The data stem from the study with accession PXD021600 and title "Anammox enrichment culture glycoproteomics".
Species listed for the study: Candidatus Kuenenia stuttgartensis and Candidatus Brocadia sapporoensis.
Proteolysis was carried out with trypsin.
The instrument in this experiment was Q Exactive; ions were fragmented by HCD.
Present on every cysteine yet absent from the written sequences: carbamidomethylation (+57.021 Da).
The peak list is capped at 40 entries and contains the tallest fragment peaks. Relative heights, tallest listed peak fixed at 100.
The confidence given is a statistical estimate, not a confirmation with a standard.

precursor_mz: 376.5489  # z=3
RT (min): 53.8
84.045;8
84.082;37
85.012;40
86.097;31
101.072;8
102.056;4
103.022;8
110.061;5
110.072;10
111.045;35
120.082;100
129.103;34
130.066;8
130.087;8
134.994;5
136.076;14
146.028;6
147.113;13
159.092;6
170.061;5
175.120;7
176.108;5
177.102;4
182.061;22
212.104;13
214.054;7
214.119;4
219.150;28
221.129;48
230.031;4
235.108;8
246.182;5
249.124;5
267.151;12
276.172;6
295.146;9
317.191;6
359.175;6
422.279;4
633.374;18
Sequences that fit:
- TFFVPNFKK - 99%
PTMs: none | Molecular formula: C57H82N12O12 | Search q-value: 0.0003 | Precursor neutral mass: 1126.625 Da | Residues the ladder does not order: T1-F2, F3-V4, P5-N6, F7-K8
Ions assigned: 120.08 = imm. F | 221.13 = a2 | 84.08 = imm. K-NH3 | 129.10 = y1-H2O | 633.37 = y5 | 147.11 = y1 | 130.09 = y1-NH3 | 317.19 = y5 2+ | 359.18 = internal PNF | 249.12 = b2 | 422.28 = y3